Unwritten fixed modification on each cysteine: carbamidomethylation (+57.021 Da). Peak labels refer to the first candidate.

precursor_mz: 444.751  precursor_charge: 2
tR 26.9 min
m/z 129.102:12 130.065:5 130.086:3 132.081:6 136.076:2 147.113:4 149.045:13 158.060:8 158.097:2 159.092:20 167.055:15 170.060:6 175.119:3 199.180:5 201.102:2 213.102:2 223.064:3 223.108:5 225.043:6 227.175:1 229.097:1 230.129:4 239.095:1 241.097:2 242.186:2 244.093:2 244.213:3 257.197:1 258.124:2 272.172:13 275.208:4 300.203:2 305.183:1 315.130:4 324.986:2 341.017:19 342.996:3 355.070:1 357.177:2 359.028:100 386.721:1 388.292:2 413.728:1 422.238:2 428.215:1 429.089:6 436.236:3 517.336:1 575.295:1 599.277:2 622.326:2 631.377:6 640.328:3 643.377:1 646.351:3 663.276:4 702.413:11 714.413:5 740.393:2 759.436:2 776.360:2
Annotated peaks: 147.113 = y1 +K; 275.208 = y2 +K; 388.292 = y3 +I; 517.336 = y4 +E; 631.377 = y5 +N; 702.413 = y6 +A; 258.124 = b2 +WA; 129.102 = y1-H2O; 130.086 = y1-NH3; 257.197 = y2-H2O; 230.129 = a2; 436.236 = precursor-NH3++; 159.092 = imm. W
Hits: {"WANEIKK": 0.99}
Modifications: none | Chemical formula: C41H65N11O11 | Calculated monoisotopic mass: 887.4865 Da | Bonds covered: 6 of 6 | Source protein: Pyruvate, phosphate dikinase (PPDK, P37213) | Organism: Entamoeba histolytica | Measured neutral mass: 887.487 Da

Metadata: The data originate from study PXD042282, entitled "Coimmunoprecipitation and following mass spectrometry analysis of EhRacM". The sample analysed here came from Entamoeba histolytica HM-1:IMSS. The sample: strain: HM-1:IMSS; material: trophozoites; genotype: empty vector (pEhEx-HA mock); treatment: DSP crosslinking; medium: BIS medium; extract: anti-HA co-immunoprecipitation eluate. Protein cleavage by trypsin. For these measurements the instrument was Orbitrap Fusion Lumos.